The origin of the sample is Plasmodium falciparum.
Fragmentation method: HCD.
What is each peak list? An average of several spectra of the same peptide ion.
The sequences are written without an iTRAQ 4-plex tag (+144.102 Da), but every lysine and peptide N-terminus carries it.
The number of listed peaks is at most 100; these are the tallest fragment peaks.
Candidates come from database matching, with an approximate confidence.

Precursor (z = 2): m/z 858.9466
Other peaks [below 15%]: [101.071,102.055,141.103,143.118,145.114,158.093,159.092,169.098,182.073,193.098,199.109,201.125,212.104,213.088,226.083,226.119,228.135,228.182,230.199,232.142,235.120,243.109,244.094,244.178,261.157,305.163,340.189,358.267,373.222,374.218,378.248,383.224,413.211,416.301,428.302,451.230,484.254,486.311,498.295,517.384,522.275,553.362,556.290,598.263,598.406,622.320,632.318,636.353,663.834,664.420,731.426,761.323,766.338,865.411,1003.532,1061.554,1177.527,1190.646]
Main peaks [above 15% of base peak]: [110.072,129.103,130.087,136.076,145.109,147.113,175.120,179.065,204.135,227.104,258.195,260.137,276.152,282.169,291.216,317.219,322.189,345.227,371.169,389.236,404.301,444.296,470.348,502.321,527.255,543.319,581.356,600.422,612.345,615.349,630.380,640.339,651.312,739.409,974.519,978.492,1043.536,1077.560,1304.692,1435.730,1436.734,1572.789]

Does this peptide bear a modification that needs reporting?
The answer is no.

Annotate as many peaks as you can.
- y1, 175.120
- y2, 322.189
- y3, 451.230
- y5, 651.312
- y6, 766.338
- y7, 865.411
- y8, 978.492
- y9, 1077.560
- y10, 1190.646
- y11, 1304.692
- y12, 1435.730
- b1, 282.169
- b2, 413.211
- b3, 527.255
- b4, 640.339
- b5, 739.409
- y1-17, 158.093
- y2-17, 305.163
- a4, 612.345
- imm E, 102.055
- imm H, 110.072
- whole tag, 145.109
- y12 iso1, 1436.734

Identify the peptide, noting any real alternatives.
{"HMNIVLVDAEEFR": 0.99}

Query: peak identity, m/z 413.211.
The identity of the m/z 413.211 peak is b2: the first 2 residues (HM), charge 1+.

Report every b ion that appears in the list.
b1, b2, b3, b4 and b5.

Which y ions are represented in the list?
y1, y2, y3, y5, y6, y7, y8, y9, y10, y11 and y12.